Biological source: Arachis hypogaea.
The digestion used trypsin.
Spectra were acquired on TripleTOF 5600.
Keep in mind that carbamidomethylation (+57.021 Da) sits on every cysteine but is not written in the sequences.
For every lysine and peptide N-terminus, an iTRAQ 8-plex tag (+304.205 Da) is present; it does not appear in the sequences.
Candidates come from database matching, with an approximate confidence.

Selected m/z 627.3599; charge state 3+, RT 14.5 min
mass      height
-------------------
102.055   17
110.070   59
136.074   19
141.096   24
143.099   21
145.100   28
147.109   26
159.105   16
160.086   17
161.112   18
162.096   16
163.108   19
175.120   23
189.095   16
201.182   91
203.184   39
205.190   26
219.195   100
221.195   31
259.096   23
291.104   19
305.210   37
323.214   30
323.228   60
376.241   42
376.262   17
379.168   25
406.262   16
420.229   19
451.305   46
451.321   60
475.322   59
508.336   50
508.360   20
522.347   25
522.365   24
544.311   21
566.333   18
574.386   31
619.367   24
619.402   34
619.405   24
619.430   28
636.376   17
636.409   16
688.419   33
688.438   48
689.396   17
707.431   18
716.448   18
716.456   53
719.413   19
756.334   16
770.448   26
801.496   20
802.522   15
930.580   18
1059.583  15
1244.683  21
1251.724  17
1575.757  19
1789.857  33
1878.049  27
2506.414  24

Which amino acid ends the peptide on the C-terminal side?
Residue: lysine (K).

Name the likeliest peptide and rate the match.
AVVNIEENAQGK, secure

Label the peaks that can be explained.
102.06 is imm E; 451.32 is y(1); 475.32 is b(2); 508.34 is y(2); 574.39 is b(3); 619.37 is y(3)-NH3; 636.41 is y(3); 688.44 is b(4); 707.43 is y(4); 1059.58 is b(7); 1244.68 is b(9)

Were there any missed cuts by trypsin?
Missed cleavages: none.

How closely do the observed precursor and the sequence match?
Calc. m/z 627.3614, error -2.4 ppm.